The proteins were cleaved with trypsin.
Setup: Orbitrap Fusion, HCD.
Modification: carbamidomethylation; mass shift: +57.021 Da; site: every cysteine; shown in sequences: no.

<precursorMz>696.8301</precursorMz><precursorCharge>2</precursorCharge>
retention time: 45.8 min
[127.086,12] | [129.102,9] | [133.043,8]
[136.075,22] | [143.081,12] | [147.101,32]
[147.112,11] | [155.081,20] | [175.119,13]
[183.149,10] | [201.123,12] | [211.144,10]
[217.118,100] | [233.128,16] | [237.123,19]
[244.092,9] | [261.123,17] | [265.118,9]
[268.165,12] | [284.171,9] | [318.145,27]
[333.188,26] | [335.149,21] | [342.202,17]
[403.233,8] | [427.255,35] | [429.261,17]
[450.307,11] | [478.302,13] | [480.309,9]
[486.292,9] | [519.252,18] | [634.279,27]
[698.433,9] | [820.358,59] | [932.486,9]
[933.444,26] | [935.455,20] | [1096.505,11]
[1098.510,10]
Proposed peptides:
#1 AAGPYLWDADGTR (confidence 99%)
Theoretical neutral mass: 1391.6470 Da | Precursor error: -1.0 ppm | Cleavages seen: 8 of 12 | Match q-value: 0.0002 | Neutral mass: 1391.646 Da
Fragment assignments: immonium Y = 136.08; b2 = 143.08; y1 = 175.12; ADG internal = 244.09; GPY internal = 318.15; y3 = 333.19; y5 = 519.25; y6 = 634.28; y7 = 820.36; y8 = 933.44; y9 = 1096.51